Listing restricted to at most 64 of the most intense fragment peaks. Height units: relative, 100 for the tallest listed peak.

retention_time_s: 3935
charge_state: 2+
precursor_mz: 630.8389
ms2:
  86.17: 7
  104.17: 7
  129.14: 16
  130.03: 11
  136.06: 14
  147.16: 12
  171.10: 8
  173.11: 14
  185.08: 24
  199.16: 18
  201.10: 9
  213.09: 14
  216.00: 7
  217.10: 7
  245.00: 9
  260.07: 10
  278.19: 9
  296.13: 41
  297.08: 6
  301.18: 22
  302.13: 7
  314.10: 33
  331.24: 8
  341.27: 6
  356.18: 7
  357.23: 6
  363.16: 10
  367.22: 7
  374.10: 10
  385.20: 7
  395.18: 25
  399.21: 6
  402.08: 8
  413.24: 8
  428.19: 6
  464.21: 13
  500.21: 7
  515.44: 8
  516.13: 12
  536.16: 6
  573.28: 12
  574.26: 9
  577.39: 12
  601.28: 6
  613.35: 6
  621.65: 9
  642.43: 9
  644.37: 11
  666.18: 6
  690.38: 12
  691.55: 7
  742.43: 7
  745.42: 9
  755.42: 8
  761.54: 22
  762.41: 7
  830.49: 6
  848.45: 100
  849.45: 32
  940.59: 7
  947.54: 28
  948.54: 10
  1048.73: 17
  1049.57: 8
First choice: EAPDSLFAVRR
How sure: 0.99
Other candidates: -
Modifications: none; Elemental formula: C55H89N17O17; Explained intensity: 36%; Cleavages seen: 5 of 10; Organism: Homo sapiens; Observed mass: 1259.663 Da
Marked peaks:
- y7, 848.45
- y2-NH3, 314.10
- y7 isotope, 849.45
- b4-H2O, 395.18
- y6, 761.54
- a2, 173.11
- b2, 201.10
- p-H2O++, 621.65
- y2, 331.24
- a4, 385.20
- y6 isotope, 762.41
- b7-H2O, 742.43
- b5, 500.21
- imm(L/I), 86.17
- b6, 613.35
- y7-H2O, 830.49

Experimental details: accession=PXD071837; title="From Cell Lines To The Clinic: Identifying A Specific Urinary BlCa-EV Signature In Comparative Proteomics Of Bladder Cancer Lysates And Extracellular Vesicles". Organism of origin: Homo sapiens. Cleaved with trypsin. Setup: Orbitrap Eclipse, HCD. Fragment masses are of low resolution, good to about 0.5 m/z.